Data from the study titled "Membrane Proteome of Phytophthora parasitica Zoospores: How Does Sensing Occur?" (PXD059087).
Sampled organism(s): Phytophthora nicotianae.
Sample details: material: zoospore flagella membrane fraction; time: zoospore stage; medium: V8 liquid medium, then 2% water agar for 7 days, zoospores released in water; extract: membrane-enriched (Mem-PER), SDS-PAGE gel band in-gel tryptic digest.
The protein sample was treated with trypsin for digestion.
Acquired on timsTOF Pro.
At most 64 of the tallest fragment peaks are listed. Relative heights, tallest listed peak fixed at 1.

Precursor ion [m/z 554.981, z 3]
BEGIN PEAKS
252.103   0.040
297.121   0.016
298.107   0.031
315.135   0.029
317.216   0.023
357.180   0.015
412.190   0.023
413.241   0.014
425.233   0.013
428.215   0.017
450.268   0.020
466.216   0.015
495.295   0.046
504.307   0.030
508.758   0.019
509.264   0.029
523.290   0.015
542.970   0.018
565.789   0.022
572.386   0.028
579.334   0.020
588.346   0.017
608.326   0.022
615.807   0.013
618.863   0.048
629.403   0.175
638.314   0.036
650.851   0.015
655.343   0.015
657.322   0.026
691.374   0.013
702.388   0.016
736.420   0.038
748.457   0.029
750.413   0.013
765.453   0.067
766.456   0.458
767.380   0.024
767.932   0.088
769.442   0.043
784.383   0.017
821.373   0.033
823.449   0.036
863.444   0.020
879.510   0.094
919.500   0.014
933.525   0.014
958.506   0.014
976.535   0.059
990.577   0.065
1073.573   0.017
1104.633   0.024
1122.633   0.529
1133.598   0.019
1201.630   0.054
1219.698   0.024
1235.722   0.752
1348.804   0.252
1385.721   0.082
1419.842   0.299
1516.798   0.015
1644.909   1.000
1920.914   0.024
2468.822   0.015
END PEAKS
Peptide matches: {"QDALLDQIHGGVVGLK": 0.99}
Monoisotopic mass: 1661.9101 Da; Share of listed intensity explained: 61%; Cleavages seen: 12 of 15; Stretches of unproven order: G11-V13, G14-L15
Peak annotations:
BEGIN PEAKS
252.103   0.040 "?"
297.121   0.016 "b3-H2O"
298.107   0.031 "b3-NH3"
315.135   0.029 "b3"
317.216   0.023 "y3"
357.180   0.015 "LDQ internal"
412.190   0.023 "?"
413.241   0.014 "DALL internal"
425.233   0.013 "?"
428.215   0.017 "b4"
450.268   0.020 "?"
466.216   0.015 "?"
495.295   0.046 "?"
504.307   0.030 "y10++"
508.758   0.019 "b9-H2O++"
509.264   0.029 "b9-NH3++"
523.290   0.015 "b5-H2O"
542.970   0.018 "?"
565.789   0.022 "b11-H2O++"
572.386   0.028 "y6"
579.334   0.020 "?"
588.346   0.017 "?"
608.326   0.022 "?"
615.807   0.013 "b12-NH3++"
618.863   0.048 "?"
629.403   0.175 "y7"
638.314   0.036 "b6-H2O"
650.851   0.015 "?"
655.343   0.015 "?"
657.322   0.026 "?"
691.374   0.013 "?"
702.388   0.016 "?"
736.420   0.038 "?"
748.457   0.029 "?"
750.413   0.013 "b15-NH3++"
765.453   0.067 "?"
766.456   0.458 "y8"
767.380   0.024 "?"
767.932   0.088 "y15++"
769.442   0.043 "?"
784.383   0.017 "b7"
821.373   0.033 "?"
823.449   0.036 "?"
863.444   0.020 "?"
879.510   0.094 "?"
919.500   0.014 "?"
933.525   0.014 "?"
958.506   0.014 "?"
976.535   0.059 "?"
990.577   0.065 "y10-NH3"
1073.573   0.017 "?"
1104.633   0.024 "y11-H2O"
1122.633   0.529 "y11"
1133.598   0.019 "?"
1201.630   0.054 "?"
1219.698   0.024 "?"
1235.722   0.752 "y12"
1348.804   0.252 "y13"
1385.721   0.082 "b14-H2O"
1419.842   0.299 "y14"
1516.798   0.015 "b15"
1644.909   1.000 "?"
1920.914   0.024 "?"
2468.822   0.015 "?"
END PEAKS